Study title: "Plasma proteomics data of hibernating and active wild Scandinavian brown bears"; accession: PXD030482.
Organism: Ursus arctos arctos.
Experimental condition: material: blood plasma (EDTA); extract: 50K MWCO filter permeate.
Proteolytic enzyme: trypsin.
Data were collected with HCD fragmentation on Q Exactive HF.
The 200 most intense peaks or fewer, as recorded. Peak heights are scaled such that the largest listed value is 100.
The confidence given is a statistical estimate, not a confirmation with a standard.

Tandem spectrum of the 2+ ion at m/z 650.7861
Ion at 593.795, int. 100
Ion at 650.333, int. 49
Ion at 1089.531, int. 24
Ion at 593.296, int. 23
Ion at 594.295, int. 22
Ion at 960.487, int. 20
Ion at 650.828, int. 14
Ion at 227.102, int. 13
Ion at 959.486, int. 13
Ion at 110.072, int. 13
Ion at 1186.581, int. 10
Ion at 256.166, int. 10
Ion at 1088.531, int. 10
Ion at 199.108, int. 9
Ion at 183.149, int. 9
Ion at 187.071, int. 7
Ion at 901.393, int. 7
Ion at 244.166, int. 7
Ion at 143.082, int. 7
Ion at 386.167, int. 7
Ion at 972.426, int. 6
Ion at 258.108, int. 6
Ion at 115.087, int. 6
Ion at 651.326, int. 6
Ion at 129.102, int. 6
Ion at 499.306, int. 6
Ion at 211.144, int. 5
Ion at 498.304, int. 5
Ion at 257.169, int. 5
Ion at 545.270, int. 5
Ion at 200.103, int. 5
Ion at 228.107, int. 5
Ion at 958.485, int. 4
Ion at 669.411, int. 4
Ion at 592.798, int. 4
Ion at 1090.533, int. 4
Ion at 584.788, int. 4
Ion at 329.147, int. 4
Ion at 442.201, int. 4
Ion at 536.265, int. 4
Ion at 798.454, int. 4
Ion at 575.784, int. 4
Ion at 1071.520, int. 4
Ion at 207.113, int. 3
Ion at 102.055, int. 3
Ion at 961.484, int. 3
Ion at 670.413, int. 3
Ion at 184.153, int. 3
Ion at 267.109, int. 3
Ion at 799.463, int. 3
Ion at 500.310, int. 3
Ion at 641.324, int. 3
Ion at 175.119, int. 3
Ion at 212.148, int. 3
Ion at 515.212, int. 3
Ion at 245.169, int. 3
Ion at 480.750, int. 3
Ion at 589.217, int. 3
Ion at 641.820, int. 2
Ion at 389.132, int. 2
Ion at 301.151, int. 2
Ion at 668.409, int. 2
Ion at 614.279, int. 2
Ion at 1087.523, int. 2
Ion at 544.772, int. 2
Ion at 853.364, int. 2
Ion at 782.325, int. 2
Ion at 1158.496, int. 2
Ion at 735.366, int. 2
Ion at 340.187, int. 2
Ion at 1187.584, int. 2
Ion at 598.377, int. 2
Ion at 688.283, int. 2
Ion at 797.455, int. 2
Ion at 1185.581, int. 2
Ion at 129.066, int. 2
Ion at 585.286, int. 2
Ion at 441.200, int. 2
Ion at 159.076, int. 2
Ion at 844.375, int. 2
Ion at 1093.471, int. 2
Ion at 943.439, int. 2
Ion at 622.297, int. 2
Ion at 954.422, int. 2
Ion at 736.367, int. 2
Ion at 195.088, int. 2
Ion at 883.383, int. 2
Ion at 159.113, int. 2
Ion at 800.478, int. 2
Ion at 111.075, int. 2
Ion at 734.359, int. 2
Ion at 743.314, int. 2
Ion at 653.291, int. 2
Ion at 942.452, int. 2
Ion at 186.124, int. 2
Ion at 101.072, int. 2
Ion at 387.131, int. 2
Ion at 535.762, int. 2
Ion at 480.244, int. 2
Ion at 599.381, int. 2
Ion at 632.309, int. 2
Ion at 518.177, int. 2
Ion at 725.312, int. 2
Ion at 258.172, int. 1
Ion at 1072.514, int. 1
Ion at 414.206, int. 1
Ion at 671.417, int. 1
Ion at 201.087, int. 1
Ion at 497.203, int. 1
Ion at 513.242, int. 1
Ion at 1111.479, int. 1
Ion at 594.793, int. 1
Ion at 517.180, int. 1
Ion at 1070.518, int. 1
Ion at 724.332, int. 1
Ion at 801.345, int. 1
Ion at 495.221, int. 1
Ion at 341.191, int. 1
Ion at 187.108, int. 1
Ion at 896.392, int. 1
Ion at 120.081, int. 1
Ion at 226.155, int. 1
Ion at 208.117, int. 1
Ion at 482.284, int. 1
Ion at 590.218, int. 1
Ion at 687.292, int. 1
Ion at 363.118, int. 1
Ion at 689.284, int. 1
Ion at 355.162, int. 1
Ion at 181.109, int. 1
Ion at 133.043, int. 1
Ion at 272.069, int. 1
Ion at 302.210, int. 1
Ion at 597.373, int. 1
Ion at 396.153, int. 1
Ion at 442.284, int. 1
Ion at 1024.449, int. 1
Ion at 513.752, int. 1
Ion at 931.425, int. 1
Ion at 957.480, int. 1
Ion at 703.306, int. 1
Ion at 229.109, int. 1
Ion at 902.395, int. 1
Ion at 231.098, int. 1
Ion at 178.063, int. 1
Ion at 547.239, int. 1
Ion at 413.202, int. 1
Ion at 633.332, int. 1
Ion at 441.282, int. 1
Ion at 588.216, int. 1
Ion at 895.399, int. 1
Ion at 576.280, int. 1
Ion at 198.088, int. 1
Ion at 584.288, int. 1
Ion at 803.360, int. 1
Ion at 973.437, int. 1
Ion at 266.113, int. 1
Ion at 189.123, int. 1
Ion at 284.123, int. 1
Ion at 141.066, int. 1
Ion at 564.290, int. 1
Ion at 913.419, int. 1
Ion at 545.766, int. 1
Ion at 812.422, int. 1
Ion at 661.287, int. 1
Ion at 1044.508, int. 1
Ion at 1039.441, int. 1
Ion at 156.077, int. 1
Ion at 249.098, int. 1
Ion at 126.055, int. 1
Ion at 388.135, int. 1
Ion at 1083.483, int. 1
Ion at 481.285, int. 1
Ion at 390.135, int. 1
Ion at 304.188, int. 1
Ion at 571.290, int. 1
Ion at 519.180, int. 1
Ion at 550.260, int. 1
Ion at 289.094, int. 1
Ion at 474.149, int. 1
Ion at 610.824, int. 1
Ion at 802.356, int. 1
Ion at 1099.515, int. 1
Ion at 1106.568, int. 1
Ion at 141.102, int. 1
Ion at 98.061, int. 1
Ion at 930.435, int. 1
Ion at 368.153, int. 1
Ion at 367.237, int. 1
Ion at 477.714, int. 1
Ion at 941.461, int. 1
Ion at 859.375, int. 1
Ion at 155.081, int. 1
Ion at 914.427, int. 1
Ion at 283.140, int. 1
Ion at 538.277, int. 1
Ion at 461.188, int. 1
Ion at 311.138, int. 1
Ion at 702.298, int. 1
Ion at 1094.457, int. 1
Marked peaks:
ion	m/z
imm H	110.072
y8+	901.393
b2+	143.082
y3+	386.167
y9+	972.426
a2+	115.087
b3+	200.103
b4+	329.147
y8-H2O++	442.201
y1-H2O+	102.055
y4+	515.212
a4+	301.151
y5+	614.279
y11+	1158.496
y7+	844.375
y9-H2O+	954.422
y8-H2O+	883.383
imm H isotope	111.075
y6+	743.314
y6-H2O+	725.312
y4-H2O+	497.203
b8+	687.292
y8+ isotope	902.395
y2-H2O+	231.098
y9+ isotope	973.437
y3-H2O+	368.153
y9-H2O++	477.714
b4-H2O+	311.138
Match: AAGEAGTEVEHET, probability 99%
Modifications: none
Formula: C52H81N15O24
Error: -0.2 ppm
Intensity explained: 13%
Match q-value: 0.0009
Neutral mass: 1299.558 Da
Residues whose order the peaks leave open: H11-T13